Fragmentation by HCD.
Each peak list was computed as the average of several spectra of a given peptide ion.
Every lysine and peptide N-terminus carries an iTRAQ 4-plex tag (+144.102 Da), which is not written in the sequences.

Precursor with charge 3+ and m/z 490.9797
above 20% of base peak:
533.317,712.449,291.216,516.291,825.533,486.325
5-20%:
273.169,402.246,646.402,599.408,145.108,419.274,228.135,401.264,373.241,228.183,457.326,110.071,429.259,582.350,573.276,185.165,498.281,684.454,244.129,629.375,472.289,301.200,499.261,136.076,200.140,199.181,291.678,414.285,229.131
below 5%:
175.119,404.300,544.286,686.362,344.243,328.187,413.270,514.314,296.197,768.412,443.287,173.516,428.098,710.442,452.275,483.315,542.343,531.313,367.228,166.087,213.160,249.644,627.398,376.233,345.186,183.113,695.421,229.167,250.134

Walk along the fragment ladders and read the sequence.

With a charge of 3+, the precursor at m/z 490.9797 amounts to 1469.917 Da as a neutral molecule.

Here is the y series, read from the C-terminus and starting from water plus a proton (19.018):
y1 291.216: +272.198 = K(+144.10)
y2 419.274: +128.058 = Q
y3 533.317: +114.043 = N
y4 646.402: +113.085 = L/I
Gap from the last y ion to MH+: 824.52 = a gap that this step does not resolve

With a proton (1.007) as the starting point, the b ladder from the N-terminus reads:
b1 273.169: +272.162 = Q with the terminal +144.10
b ion 712.449: +439.280 = a gap that this step does not resolve
b ion 825.533: +113.084 = L/I

Sequence with mass gaps: Q{439.280}LLNQK. L stands for leucine or isoleucine, which have the same mass.

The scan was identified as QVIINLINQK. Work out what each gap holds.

439.280 = VIIN (calculated 439.279)
Calculated mass 1469.917 Da; observed 1469.917 Da.

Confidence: 99%
Interpreted peaks: 533.32 is y3 | 712.45 is b5 | 291.22 is y1 | 516.29 is y3-NH3 | 825.53 is b6 | 273.17 is b1 | 402.25 is y2-NH3 | 646.40 is y4 | 145.11 is tag ion | 419.27 is y2 | 228.14 is internal IN | 401.26 is y2-H2O | 457.33 is a3 | 185.17 is internal VI-CO | 684.45 is a5 | 629.38 is y4-NH3 | 200.14 is internal IN-CO | 344.24 is a2 | 213.16 is internal VI | 695.42 is b5-NH3